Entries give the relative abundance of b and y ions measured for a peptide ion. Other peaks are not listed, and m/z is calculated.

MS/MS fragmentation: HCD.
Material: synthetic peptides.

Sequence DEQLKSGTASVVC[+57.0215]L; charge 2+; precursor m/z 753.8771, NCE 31
132.102|2(y_1) 245.077|7(b_2) 292.133|100(y_2) 373.135|24(b_3) 391.201|16(y_3) 465.730|1(b_9(2+)) 486.219|12(b_4) 509.246|6(b_10(2+))
558.780|3(b_11(2+)) 577.301|1(y_5) 614.314|4(b_5) 701.346|5(b_6) 758.368|2(b_7) 859.416|3(b_8) 930.453|4(b_9) 1017.485|12(b_10)
1021.535|4(y_10) 1116.553|14(b_11) 1134.619|2(y_11) 1215.622|13(b_12)

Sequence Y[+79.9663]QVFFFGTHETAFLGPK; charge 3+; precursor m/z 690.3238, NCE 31
147.113|10(y_1) 244.166|17(y_2) 301.187|16(y_3) 372.096|87(b_2) 414.271|9(y_4) 471.164|19(b_3) 500.267|15(y_9(2+)) 579.301|45(y_11(2+))
652.835|77(y_12(2+)) 726.370|91(y_13(2+)) 733.424|14(y_7) 799.904|100(y_14(2+)) 849.438|38(y_15(2+)) 862.467|16(y_8) 999.526|31(y_9) 1100.573|10(y_10)
1157.595|34(y_11)

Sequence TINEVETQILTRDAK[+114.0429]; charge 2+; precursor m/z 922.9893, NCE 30
215.139|27(b_2) 261.156|43(y_1) 329.182|27(b_3) 332.193|11(y_2) 458.225|53(b_4) 557.293|13(b_5) 603.321|22(y_4) 686.336|11(b_6)
704.369|41(y_5) 787.383|5(b_7) 817.453|70(y_6) 930.537|40(y_7) 1058.595|32(y_8) 1159.643|75(y_9) 1288.686|100(y_10) 1387.754|29(y_11)
1513.786|11(b_13) 1516.797|6(y_12) 1584.823|9(b_14) 1630.839|14(y_13)

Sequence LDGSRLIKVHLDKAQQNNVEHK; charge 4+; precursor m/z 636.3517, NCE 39
147.113|100(y_1) 207.111|10(y_3(2+)) 229.118|22(b_2) 284.172|73(y_2) 286.140|7(b_3) 413.214|20(y_3) 491.806|12(b_9(2+)) 512.283|14(y_4)
529.273|22(b_5) 560.335|53(b_10(2+)) 616.877|14(b_11(2+)) 626.326|19(y_5) 634.350|8(y_16(3+)) 642.357|22(b_6) 674.391|26(b_12(2+)) 677.708|6(b_18(3+))
712.368|5(y_12(2+)) 738.438|7(b_13(2+)) 740.369|24(y_6) 755.441|21(b_7) 773.957|13(b_14(2+)) 780.898|8(y_13(2+)) 868.427|10(y_7) 883.536|30(b_8)
894.479|7(y_15(2+)) 982.604|14(b_9) 1067.523|9(y_9) 1119.663|5(b_10)

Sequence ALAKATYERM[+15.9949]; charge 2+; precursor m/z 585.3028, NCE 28
166.053|4(y_1) 185.128|41(b_2) 256.166|19(b_3) 322.154|9(y_2) 384.261|14(b_4) 451.197|7(y_3) 455.298|28(b_5) 457.724|66(y_7(2+))
493.242|100(y_8(2+)) 502.780|16(b_9(2+)) 549.784|20(y_9(2+)) 556.345|8(b_6) 614.260|18(y_4) 715.308|50(y_5) 719.409|3(b_7) 786.345|91(y_6)
848.451|4(b_8) 914.440|17(y_7) 985.477|20(y_8)

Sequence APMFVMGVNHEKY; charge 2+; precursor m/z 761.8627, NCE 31
169.097|88(b_2) 182.081|3(y_1) 300.138|57(b_3) 310.176|38(y_2) 395.198|16(y_6(2+)) 439.219|14(y_3) 447.206|57(b_4) 489.229|5(y_8(2+))
538.763|3(y_9(2+)) 542.757|3(b_10(2+)) 546.274|34(b_5) 576.278|33(y_4) 607.278|5(b_11(2+)) 612.298|7(y_10(2+)) 671.326|6(b_12(2+)) 677.315|7(b_6)
677.818|7(y_11(2+)) 690.321|30(y_5) 726.344|26(y_12(2+)) 734.336|5(b_7) 789.389|8(y_6) 833.405|4(b_8) 846.410|64(y_7) 947.448|3(b_9)
977.451|100(y_8) 1076.519|60(y_9) 1084.507|4(b_10) 1213.549|7(b_11) 1223.588|51(y_10) 1354.628|29(y_11) 1451.681|2(y_12)

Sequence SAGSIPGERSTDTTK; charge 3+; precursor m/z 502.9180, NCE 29
147.113|6(y_1) 159.076|19(b_2) 216.098|4(b_3) 248.160|3(y_2) 303.130|3(b_4) 349.208|7(y_3) 497.744|1(y_9(2+)) 546.270|62(y_10(2+))
602.812|10(y_11(2+)) 646.328|11(y_12(2+)) 674.839|100(y_13(2+)) 710.357|8(y_14(2+)) 994.480|2(y_9) 1091.533|14(y_10)

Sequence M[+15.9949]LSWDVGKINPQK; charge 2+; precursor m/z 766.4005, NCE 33
147.113|13(y_1) 261.127|100(b_2) 275.171|9(y_2) 348.159|39(b_3) 372.224|71(y_3) 442.272|3(y_8(2+)) 486.267|34(y_4) 499.785|2(y_9(2+))
592.825|8(y_10(2+)) 599.351|19(y_5) 636.341|18(y_11(2+)) 649.265|11(b_5) 692.883|3(y_12(2+)) 727.446|8(y_6) 784.468|57(y_7) 883.536|43(y_8)
933.450|1(b_8) 998.563|52(y_9) 1046.534|5(b_9) 1160.577|11(b_10) 1184.642|30(y_10) 1271.674|43(y_11) 1384.758|2(y_12)

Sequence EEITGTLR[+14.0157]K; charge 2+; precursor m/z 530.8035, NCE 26
147.113|3(y_1) 259.092|77(b_2) 317.230|3(y_2) 345.219|20(y_6(2+)) 372.177|14(b_3) 401.761|47(y_7(2+)) 430.314|9(y_3) 466.282|18(y_8(2+))
473.224|4(b_4) 588.383|53(y_5) 689.430|100(y_6) 802.515|38(y_7)

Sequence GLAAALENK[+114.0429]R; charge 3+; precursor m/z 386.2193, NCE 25
171.113|45(b_2) 175.119|7(y_1) 242.150|14(b_3) 313.187|3(b_4) 330.675|2(y_4(2+)) 384.224|3(b_5) 387.217|35(y_5(2+)) 417.257|7(y_2)
422.735|39(y_6(2+)) 458.254|20(y_7(2+)) 493.773|27(y_8(2+)) 531.300|49(y_3) 660.342|100(y_4) 773.426|46(y_5) 844.464|32(y_6) 915.501|3(y_7)